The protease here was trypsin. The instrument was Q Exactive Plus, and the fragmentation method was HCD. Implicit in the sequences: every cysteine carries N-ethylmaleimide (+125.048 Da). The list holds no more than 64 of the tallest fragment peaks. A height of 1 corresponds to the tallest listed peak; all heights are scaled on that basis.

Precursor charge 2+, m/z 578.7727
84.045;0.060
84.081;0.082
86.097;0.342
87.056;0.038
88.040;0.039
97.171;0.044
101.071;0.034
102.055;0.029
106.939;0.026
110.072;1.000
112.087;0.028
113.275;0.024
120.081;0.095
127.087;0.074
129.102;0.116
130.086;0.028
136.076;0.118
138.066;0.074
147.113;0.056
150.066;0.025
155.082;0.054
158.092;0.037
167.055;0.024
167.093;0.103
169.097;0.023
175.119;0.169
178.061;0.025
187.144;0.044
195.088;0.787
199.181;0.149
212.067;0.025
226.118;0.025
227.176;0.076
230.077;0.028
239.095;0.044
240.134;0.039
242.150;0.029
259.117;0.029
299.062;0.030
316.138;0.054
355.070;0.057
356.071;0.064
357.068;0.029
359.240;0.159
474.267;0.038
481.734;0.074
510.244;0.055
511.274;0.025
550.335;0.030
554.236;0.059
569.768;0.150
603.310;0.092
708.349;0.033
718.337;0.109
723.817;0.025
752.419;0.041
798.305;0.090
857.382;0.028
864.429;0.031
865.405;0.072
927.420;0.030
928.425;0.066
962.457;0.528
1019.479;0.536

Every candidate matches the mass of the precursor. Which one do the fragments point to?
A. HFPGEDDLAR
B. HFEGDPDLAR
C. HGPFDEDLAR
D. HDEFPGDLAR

Option C, HGPFDEDLAR. The b and y ion matches total 7 for A, 6 for B, 13 for C and 6 for D.

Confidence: near certain, 99%
What each peak is:
84.045,Imm-E-H2O
86.097,Imm-L/I
88.040,Imm-D
102.055,Imm-E
110.072,Imm-H
112.087,Imm-R-NH3
120.081,Imm-F
127.087,int(GP-CO)
155.082,int(GP)
158.092,y1-NH3+
167.093,a2+
175.119,y1+
195.088,b2+
359.240,y3+
474.267,y4+
481.734,y8++
510.244,y9++
554.236,b5+
569.768,parent-H2O++
603.310,y5+
718.337,y6+
798.305,b7+
865.405,y7+
962.457,y8+
1019.479,y9+